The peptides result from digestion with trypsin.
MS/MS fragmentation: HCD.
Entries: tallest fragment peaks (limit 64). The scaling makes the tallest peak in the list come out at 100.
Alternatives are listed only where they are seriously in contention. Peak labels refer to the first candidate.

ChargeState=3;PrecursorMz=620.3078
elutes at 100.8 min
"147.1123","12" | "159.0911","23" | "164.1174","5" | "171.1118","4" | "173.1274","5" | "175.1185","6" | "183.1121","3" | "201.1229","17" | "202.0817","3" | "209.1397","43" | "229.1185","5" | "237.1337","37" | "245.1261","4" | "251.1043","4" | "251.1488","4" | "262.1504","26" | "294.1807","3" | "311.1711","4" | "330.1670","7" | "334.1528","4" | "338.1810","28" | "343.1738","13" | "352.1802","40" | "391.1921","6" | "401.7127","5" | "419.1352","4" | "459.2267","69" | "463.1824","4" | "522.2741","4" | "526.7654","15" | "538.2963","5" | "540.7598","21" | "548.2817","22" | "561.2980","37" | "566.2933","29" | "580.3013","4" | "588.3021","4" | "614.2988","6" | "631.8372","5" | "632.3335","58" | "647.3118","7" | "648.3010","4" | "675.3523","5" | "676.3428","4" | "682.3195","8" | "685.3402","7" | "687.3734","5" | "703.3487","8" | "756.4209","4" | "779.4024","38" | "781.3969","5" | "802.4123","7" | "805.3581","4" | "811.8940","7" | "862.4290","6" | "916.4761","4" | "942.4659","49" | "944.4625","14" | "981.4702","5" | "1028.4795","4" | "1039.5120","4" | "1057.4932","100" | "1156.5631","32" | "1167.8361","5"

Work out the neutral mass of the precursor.
Evaluating 3 × (m/z − 1.00728) gives 1857.902 Da.

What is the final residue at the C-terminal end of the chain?
Residue: arginine (R).

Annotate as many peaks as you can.
- 175.12: y1+ +R
- 262.15: y2+ +S
- 391.19: y3+ +E
- 561.30: y5+ +GI
- 632.33: y6+ +A
- 779.40: y7+ +F
- 942.47: y8+ +Y
- 1057.49: y9+ +D
- 1156.56: y10+ +V
- 647.31: y11++ +H
- 811.89: y14++ +DLT
- 237.13: b2+ +HV
- 566.29: b5+ +DLT
- 703.35: b6+ +H
- 352.18: b6++
- 802.41: b7+ +V
- 401.71: b7++
- 459.23: b8++ +D
- 540.76: b9++ +Y
- 614.30: b10++ +F
- 245.13: y2-NH3+
- 334.15: b3-H2O+
- 548.28: b5-H2O+
- 685.34: b6-H2O+
- 343.17: b6-H2O++
- 209.14: a2+
- 538.30: a5+
- 675.35: a6+
- 171.11: GI internal
- 201.12: DL-CO internal
- 229.12: DL internal
- 330.17: DLT internal
- 338.18: THV internal

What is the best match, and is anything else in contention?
{"HVDLTHVDYFAGIESR": "high"}

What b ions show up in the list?
b2, b5, b6, b7, b8, b9 and b10.

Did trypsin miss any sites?
Count: 0.